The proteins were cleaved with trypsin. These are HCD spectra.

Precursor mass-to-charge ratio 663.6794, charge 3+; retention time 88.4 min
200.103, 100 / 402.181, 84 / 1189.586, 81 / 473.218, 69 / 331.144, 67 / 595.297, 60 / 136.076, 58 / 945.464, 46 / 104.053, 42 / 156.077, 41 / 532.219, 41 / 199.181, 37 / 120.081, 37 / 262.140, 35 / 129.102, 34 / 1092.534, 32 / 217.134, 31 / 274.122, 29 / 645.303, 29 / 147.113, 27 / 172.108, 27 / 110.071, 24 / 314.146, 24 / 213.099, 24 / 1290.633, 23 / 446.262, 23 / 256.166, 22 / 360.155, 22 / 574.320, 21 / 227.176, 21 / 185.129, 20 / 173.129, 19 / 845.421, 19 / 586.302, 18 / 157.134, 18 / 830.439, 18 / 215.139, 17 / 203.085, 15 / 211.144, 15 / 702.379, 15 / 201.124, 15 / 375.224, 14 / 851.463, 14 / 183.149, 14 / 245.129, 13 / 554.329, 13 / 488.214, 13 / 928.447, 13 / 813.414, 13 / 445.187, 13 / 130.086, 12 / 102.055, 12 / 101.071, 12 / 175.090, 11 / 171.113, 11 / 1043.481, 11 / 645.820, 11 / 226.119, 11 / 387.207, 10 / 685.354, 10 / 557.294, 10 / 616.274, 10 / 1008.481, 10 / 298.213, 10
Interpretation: [+43.0058]-GVMAALLTPFDQQQALDK
ID confidence: 0.90
Not ruled out: -
PTMs: carbamylation on the N-terminus | Calculated mass: 1988.0037 Da | Precursor mass error: +6.4 ppm | Intensity explained: 75% | Bonds covered: 16 of 17 | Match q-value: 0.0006 | Neutral mass: 1988.016 Da
Assigned peaks: {"101.071": "Q immonium", "104.053": "M immonium", "120.081": "F immonium", "129.102": "y1-H2O", "130.086": "y1-NH3", "147.113": "y1", "157.134": "internal AL-CO", "172.108": "a2", "175.090": "internal MA-CO", "185.129": "internal AL", "199.181": "internal LL-CO", "200.103": "b2", "203.085": "internal MA", "215.139": "internal LT", "217.134": "internal PF-CO", "227.176": "internal LL", "245.129": "internal PF", "256.166": "internal AAL", "262.140": "y2", "274.122": "internal MAA", "298.213": "internal ALL", "331.144": "b3", "360.155": "internal PFD", "375.224": "y3", "387.207": "internal MAAL", "402.181": "b4", "446.262": "y4", "473.218": "b5", "488.214": "internal PFDQ", "557.294": "y5-NH3", "574.320": "y5", "586.302": "b6", "595.297": "y10(2+)", "616.274": "internal PFDQQ", "645.820": "y11(2+)", "685.354": "y6-NH3", "702.379": "y6", "813.414": "y7-NH3", "830.439": "y7", "928.447": "y8-NH3", "945.464": "y8", "1092.534": "y9", "1189.586": "y10", "1290.633": "y11"}